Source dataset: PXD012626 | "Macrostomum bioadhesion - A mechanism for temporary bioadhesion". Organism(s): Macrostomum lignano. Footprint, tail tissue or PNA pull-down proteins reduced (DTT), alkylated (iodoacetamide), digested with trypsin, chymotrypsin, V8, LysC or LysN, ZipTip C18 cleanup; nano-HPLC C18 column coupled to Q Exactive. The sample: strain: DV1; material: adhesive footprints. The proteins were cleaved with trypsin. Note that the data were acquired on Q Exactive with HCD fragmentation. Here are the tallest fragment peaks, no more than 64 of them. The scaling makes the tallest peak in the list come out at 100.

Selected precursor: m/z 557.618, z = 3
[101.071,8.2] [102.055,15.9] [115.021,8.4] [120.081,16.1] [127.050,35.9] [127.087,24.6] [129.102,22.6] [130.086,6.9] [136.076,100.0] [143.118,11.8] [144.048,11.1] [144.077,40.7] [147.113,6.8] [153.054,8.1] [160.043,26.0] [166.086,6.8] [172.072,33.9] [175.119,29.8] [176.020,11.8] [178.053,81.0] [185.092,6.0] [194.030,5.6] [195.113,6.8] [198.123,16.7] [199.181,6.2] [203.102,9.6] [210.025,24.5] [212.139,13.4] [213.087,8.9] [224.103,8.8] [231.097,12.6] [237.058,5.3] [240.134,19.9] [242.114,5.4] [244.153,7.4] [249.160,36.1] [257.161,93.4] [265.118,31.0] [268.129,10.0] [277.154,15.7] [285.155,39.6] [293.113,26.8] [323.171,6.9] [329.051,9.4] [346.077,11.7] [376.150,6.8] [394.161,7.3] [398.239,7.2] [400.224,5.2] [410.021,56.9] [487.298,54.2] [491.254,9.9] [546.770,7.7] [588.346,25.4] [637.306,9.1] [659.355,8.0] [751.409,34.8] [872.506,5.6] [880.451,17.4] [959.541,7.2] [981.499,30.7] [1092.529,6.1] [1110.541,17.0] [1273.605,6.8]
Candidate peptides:
  (cam)-NLIYETEYTPSKR (confidence 85%)
Mods: carbamidomethylation on the N-terminus
Formula: C74H115N19O25
Monoisotopic mass: 1669.8312 Da
Neutral mass: 1669.832 Da
Order not fixed by the main ion series: P10-K12
Fragment matches: 102.055 E immonium, 136.076 Y immonium, 144.077 a(1), 172.072 b(1), 175.119 y(1), 185.092 internal-PS, 203.102 internal-ET-CO, 213.087 internal-ET-H2O, 231.097 internal-ET, 244.153 y(4)++, 249.160 internal-IY-CO, 257.161 a(2), 265.118 internal-YT, 268.129 b(2)-NH3, 277.154 internal-IY, 285.155 b(2), 293.113 internal-YE, 376.150 internal-YET-H2O, 394.161 internal-YET, 398.239 b(3), 487.298 y(4), 491.254 y(8)++, 546.770 y(9)-H2O++, 588.346 y(5), 637.306 y(10)++, 751.409 y(6), 880.451 y(7), 981.499 y(8), 1092.529 y(9)-H2O, 1110.541 y(9), 1273.605 y(10)